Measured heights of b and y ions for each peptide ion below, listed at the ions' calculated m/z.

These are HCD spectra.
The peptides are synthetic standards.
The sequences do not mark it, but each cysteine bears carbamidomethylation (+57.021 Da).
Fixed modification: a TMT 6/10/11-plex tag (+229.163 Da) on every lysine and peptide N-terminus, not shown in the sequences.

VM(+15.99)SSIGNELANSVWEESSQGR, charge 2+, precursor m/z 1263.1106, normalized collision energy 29
175.119 / 20% [y1+]
329.239 / 100% [b1+]
447.231 / 20% [y4+]
476.274 / 20% [b2+]
534.263 / 80% [y5+]
563.306 / 20% [b3+]
650.338 / 40% [b4+]
663.306 / 60% [y6+]
763.422 / 40% [b5+]
792.348 / 40% [y7+]
978.428 / 80% [y8+]
1063.529 / 40% [b8+]
1077.496 / 20% [y9+]
1164.528 / 40% [y10+]
1176.613 / 40% [b9+]
1247.650 / 20% [b10+]
1278.571 / 60% [y11+]
1349.608 / 60% [y12+]
1462.692 / 60% [y13+]
1547.794 / 20% [b13+]
1762.799 / 60% [y16+]

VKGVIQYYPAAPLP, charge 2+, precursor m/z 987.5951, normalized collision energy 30
116.071 / 8% [y1+]
229.155 / 6% [y2+]
326.207 / 24% [y3+]
329.239 / 1% [b1+]
397.245 / 8% [y4+]
565.334 / 14% [y6+]
623.900 / 50% [b7++]
686.497 / 4% [b2+]
705.431 / 100% [b8++]
728.398 / 2% [y7+]
743.518 / 1% [b3+]
753.958 / 9% [b9++]
789.476 / 42% [b10++]
824.995 / 48% [b11++]
842.586 / 6% [b4+]
873.521 / 1% [b12++]
930.063 / 6% [b13++]
955.670 / 10% [b5+]
1083.729 / 10% [b6+]
1246.792 / 16% [b7+]
1409.856 / 24% [b8+]
1506.908 / 1% [b9+]
1577.946 / 6% [b10+]
1648.983 / 10% [b11+]

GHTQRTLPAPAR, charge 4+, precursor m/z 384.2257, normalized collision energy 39
172.108 / 14% [y3++]
175.119 / 67% [y1+]
212.629 / 12% [b2++]
246.156 / 25% [y2+]
263.153 / 3% [b3++]
270.491 / 10% [b5+++]
304.173 / 15% [b6+++]
341.868 / 6% [b7+++]
343.209 / 100% [y3+]
374.219 / 1% [b8+++]
405.233 / 34% [b5++]
414.246 / 23% [y4+]
424.251 / 17% [b2+]
441.269 / 3% [y8++]
455.756 / 57% [b6++]
505.299 / 2% [y9++]
511.299 / 25% [y5+]
512.298 / 52% [b7++]
525.298 / 3% [b3+]
555.823 / 4% [y10++]
560.825 / 4% [b8++]
596.343 / 3% [b9++]
653.357 / 3% [b4+]
725.430 / 1% [y7+]